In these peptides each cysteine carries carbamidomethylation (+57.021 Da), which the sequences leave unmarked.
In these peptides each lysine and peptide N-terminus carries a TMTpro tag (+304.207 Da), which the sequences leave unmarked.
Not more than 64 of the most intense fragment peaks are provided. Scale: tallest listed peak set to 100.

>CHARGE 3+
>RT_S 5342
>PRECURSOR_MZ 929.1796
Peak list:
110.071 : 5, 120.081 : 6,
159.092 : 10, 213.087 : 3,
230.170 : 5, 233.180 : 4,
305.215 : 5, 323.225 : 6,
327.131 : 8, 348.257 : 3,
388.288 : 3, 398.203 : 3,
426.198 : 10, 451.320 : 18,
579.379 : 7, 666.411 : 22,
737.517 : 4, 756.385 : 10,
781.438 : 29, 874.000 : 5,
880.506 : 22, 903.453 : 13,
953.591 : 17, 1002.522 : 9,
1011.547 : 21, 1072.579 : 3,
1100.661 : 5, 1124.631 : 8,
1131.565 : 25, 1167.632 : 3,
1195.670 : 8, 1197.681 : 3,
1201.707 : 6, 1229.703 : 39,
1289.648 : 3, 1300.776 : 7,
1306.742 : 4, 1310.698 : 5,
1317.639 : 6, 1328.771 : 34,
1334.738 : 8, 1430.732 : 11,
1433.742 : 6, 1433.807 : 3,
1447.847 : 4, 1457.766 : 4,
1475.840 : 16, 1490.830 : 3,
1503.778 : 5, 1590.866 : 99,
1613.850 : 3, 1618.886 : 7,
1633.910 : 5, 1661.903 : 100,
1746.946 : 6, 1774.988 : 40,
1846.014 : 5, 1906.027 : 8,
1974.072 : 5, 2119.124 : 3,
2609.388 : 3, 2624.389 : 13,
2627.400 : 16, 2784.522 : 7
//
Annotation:
m/z 451.320: y1 +K
m/z 579.379: y2 +Q
m/z 666.411: y3 +S
m/z 781.438: y4 +D
m/z 880.506: y5 +V
m/z 1011.547: y6 +M
m/z 1124.631: y7 +L
m/z 1195.670: y8 +A
m/z 1310.698: y9 +D
m/z 1457.766: y10 +F
m/z 737.517: b1 +K
m/z 953.591: b3 +TD
m/z 1100.661: b4 +F
m/z 1229.703: b5 +E
m/z 1328.771: b6 +V
m/z 1475.840: b7 +F
m/z 1590.866: b8 +D
m/z 1661.903: b9 +A
m/z 1774.988: b10 +L
m/z 1906.027: b11 +M
m/z 1201.707: a5
m/z 1300.776: a6
m/z 1447.847: a7
m/z 1633.910: a9
m/z 120.081: F immonium
m/z 305.215: tag ion
Possible peptides: {"KTDFEVFDALMVDSQK": "firm"}
PTMs: only the fixed ones; Elemental formula: C107[13C]21H204N22[15N]6O37S; Mass error: -0.7 ppm; Intensity explained: 69%; Backbone bonds with an ion: 14 of 15; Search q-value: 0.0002; Source protein: 5'-AMP-activated protein kinase subunit beta-1 (Prkab1, P80386); Residues: 157-172; Organism: Rattus norvegicus; Neutral mass: 2784.517 Da; Stretches of unproven order: T2-D3

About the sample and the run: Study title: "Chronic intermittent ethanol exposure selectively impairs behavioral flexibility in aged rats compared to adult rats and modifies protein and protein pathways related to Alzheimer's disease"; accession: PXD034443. The biological source of the sample is Rattus norvegicus. Experimental condition: material: hippocampus; time: aged (70 weeks old at start); tmt mix: ethanol gavage and water gavage rats; fraction: 6. Peptides were generated by digestion with trypsin. Instrument used: Q Exactive HF.